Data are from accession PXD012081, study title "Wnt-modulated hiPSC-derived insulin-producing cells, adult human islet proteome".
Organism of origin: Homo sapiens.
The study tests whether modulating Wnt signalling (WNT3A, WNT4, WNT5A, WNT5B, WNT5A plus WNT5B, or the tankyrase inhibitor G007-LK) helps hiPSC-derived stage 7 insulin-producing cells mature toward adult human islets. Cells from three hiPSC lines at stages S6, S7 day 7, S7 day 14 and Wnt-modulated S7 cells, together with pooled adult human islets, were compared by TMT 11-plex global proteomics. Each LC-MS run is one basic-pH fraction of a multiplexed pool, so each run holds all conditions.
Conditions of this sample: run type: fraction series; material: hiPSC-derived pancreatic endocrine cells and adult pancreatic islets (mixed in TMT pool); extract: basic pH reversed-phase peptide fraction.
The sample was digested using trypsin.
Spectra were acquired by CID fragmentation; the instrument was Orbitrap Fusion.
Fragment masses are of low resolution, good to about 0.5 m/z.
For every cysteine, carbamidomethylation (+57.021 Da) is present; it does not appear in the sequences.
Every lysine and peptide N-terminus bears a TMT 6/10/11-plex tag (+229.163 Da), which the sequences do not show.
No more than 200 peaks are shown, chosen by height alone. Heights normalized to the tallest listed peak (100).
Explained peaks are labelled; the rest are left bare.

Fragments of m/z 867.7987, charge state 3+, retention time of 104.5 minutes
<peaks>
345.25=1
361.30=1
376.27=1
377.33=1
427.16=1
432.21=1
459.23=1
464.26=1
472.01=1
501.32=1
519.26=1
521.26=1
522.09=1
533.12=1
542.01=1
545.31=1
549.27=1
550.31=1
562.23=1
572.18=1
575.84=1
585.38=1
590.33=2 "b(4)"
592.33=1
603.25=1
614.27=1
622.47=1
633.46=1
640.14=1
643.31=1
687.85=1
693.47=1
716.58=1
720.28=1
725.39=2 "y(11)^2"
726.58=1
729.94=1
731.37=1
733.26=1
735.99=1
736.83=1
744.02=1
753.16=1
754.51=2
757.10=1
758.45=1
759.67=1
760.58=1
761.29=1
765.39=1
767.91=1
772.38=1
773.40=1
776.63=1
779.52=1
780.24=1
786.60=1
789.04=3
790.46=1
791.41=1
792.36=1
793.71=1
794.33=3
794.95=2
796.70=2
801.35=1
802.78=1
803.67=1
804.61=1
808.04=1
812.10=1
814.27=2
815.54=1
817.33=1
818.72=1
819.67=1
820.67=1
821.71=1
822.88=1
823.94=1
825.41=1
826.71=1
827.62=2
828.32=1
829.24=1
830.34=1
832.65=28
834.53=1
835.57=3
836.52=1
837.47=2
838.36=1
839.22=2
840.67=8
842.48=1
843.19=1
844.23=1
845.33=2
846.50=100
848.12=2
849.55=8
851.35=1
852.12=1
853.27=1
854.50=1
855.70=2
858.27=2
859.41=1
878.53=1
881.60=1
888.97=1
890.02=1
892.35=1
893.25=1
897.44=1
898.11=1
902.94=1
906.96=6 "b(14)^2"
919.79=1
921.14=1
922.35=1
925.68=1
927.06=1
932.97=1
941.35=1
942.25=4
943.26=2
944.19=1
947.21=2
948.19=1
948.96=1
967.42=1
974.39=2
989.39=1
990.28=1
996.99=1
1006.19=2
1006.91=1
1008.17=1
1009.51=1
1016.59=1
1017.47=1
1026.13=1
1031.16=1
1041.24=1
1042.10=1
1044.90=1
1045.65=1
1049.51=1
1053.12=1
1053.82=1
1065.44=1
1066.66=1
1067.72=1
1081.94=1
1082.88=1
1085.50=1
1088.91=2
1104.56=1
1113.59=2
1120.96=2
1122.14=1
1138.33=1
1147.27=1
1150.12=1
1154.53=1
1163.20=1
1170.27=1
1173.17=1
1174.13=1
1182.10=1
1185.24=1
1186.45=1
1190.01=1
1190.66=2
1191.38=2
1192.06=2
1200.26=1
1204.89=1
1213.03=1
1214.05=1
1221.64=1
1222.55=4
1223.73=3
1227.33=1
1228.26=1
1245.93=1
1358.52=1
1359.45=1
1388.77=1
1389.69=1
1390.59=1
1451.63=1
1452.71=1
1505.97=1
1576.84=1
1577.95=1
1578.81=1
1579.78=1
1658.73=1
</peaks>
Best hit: MASAPASYGSTTTKPM(ox)GLLSR
Probability correct: 90%
Modifications: oxidation on M16
Explained intensity: 3%
Protein match: Sec1 family domain-containing protein 1 (SCFD1, Q8WVM8)
Species: Homo sapiens
Precursor neutral mass: 2600.374 Da
Residues whose order the peaks leave open: M1-A4, P5-S10, T11-K14, P15-R21